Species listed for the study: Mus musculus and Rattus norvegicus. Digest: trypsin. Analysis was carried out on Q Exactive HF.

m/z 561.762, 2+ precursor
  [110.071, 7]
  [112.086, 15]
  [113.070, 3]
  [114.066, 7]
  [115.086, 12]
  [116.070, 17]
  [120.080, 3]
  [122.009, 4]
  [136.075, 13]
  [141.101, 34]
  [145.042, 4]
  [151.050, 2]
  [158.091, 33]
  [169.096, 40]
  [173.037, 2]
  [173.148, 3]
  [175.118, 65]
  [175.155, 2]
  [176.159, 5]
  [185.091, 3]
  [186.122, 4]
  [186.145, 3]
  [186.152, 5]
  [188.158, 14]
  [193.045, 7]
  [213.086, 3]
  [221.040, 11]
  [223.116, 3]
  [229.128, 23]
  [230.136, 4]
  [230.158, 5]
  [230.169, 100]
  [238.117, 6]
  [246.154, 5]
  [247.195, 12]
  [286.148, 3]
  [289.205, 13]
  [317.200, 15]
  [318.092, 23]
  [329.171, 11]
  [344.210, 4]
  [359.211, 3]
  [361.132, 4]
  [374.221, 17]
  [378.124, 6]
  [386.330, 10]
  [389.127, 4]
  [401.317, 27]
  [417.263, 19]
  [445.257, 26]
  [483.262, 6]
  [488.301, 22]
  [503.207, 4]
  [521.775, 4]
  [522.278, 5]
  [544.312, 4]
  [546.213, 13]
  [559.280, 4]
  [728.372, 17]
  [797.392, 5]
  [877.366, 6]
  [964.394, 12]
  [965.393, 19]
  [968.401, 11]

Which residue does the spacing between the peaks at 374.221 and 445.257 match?
Between the peaks lies a gap of 71.036, matching alanine (A), for which the residue mass is 71.037.

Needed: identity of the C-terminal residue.
R = arginine.

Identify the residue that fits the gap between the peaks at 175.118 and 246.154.
Gap 71.036: alanine (A), residue mass 71.037.

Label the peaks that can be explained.
R-NH3 immonium at 112.086, y1-NH3 at 158.091, y1 at 175.118, y2-NH3 at 229.128, intact tag at 230.169, y2 at 246.154, a1 at 289.205, b1 at 317.200, internal PAC[Methylthio] at 318.092, b2 at 374.221, y3-NH3 at 378.124, internal PAC[Methylthio]A at 389.127, a3 at 417.263, b3 at 445.257, y5-NH3 at 546.213, b6 at 728.372, b7 at 877.366

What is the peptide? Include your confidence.
[TMT6plex]-SGADPAC[Methylthio]AR [0.99]

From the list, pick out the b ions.
b1, b2, b3, b6 and b7.

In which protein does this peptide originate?
Polyisoprenoid diphosphate/phosphate phosphohydrolase PLPP6 (Plpp6, Q66H88, Rattus norvegicus), residues 47 to 55.

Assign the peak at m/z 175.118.
The peak at m/z 175.118 comes from y1, that is, the last residue (R), charge 1+.